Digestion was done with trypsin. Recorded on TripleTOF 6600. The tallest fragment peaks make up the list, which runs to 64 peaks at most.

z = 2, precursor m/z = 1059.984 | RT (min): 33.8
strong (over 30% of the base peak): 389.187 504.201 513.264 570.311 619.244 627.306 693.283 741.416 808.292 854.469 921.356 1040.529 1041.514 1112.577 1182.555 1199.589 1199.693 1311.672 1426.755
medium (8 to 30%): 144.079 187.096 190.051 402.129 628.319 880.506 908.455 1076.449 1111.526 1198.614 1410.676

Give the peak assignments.
* 190.051 = b1
* 402.129 = b3
* 504.201 = int(DPYQ)
* 513.264 = y5
* 570.311 = y6
* 627.306 = y7
* 628.319 = y7 13C
* 808.292 = b6
* 854.469 = y9
* 921.356 = b7
* 1040.529 = y10
* 1111.526 = y11
* 1198.614 = y12
* 1311.672 = y13
* 1426.755 = y14

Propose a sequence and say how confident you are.
(ac)-M(ox)DPYQDLSAWNLGGPPSGR
Certainty: 99%

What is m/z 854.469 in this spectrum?
It is y9 at m/z 854.469: the last 9 residues (NLGGPPSGR), charge 1+.

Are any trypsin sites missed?
No.

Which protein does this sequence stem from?
Annexin (T265_12643, A0A075AJG1), residues 1 to 19 (not unique: other genes encoding it, 1).

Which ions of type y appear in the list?
y5, y6, y7, y9, y10, y11, y12, y13 and y14.